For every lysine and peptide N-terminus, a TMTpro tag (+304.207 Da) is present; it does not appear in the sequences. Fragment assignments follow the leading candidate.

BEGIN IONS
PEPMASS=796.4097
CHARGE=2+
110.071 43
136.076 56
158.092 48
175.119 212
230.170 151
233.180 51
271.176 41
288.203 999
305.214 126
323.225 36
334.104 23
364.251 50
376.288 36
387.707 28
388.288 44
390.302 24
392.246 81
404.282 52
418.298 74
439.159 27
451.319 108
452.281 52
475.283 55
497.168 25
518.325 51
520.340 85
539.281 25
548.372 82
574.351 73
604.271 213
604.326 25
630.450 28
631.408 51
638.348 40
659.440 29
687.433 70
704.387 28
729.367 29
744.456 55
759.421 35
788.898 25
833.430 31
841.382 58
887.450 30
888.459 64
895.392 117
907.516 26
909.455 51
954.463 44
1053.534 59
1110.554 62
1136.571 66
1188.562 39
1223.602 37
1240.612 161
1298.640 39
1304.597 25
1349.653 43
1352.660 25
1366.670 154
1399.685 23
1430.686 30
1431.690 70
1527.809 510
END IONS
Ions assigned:
136.076 immonium Y
158.092 y1-NH3
175.119 y1
271.176 y2-NH3
288.203 y2
305.214 cleaved tag
364.251 a1
392.246 b1
439.159 internal-GYW[Dioxidation]
475.283 b2-CH4SO
497.168 internal-YW[Dioxidation]D
539.281 b2
574.351 b3-CH4SO
604.271 y4-NH3
638.348 b3
687.433 b4-CH4SO
744.456 b5-CH4SO
841.382 y6
907.516 b6-CH4SO
954.463 y7
1053.534 y8
1136.571 y9-CH4SO
1240.612 b8-CH4SO
1399.685 b9-H2O
Best candidate: SM[Oxidation]VLGYW[Dioxidation]DIR - 85%
Calculated monoisotopic mass: 1590.8037 Da | Precursor mass error: +0.7 ppm | Bonds covered: 6 of 9 | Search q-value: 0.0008 | Measured neutral mass: 1590.805 Da | Residues whose order the peaks leave open: G5-D8

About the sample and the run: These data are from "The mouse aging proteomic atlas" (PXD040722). Biological source: Mus musculus. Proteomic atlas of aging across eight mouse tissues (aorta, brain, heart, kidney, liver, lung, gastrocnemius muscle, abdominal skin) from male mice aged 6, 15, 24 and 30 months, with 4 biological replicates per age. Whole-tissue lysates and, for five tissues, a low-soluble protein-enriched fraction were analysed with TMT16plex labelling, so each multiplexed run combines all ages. Sample conditions: strain: C57BL/6J; genotype: wild type; mixed in run: ages 6, 15, 24 and 30 months. The protease here was trypsin. Which instrument? Orbitrap Fusion Lumos.